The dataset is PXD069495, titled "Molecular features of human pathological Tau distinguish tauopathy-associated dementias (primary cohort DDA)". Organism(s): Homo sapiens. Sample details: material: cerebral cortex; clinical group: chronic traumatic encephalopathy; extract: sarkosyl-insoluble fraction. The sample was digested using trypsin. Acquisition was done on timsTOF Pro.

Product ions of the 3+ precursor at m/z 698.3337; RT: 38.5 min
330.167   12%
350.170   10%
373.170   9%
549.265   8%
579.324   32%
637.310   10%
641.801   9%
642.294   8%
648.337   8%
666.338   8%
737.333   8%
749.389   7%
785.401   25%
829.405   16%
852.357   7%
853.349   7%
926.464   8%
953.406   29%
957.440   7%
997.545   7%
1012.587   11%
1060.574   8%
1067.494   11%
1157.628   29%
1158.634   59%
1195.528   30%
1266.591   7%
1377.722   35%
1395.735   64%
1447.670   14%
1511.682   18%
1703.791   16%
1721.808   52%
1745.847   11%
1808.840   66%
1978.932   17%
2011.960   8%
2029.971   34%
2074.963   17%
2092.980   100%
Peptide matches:
1. NGLSPLHM[Oxidation]AAQGDHVEC[Propionamide]VK (90%)
Calculated monoisotopic mass: 2091.9830 Da
Precursor mass error: -1.8 ppm
Explained intensity: 42%
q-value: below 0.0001
Protein's organism: Homo sapiens
Annotation:
2092.98  p
1808.84  y16
1721.81  y15
785.40  y6
1511.68  y13
1978.93  y18
1703.79  y15-H2O
1447.67  y13-CH4SO
1067.49  y9-H2O
637.31  internal PLHM[Oxidation]AA
648.34  y5
549.27  y4
957.44  y8